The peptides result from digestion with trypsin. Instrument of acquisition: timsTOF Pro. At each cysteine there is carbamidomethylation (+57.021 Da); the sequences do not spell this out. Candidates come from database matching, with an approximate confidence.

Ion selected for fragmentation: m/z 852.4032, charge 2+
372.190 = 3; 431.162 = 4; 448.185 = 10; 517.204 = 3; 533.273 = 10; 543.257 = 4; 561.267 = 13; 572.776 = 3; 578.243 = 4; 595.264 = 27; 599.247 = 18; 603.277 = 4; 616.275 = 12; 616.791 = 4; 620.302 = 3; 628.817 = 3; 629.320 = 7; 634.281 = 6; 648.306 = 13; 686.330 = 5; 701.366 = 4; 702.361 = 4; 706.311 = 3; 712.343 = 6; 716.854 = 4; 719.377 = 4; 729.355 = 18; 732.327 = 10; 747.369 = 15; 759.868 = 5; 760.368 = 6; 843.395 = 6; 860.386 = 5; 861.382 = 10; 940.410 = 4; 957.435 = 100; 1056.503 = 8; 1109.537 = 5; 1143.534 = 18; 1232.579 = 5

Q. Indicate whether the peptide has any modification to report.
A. Negative.

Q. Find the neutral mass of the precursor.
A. Taking the proton mass 1.00728 off the m/z and then multiplying by 2 gives 1702.792 Da.

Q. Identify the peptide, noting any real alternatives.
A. GQFDISVPGAHPCYR (99%)

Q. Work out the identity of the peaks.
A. 595.264 [y4] | 732.327 [y5] | 860.386 [y7] | 957.435 [y8] | 1056.503 [y9] | 1143.534 [y10] | 628.817 [y11^2] | 686.330 [y12^2] | 759.868 [y13^2] | 448.185 [b4] | 561.267 [b5] | 648.306 [b6] | 747.369 [b7] | 1109.537 [b11] | 578.243 [y4-17] | 940.410 [y8-17] | 620.302 [y11-17^2] | 431.162 [b4-17] | 543.257 [b5-18] | 729.355 [b7-18] | 533.273 [a5] | 719.377 [a7] | 843.395 [parent-18^2] | 760.368 [y13^2+i]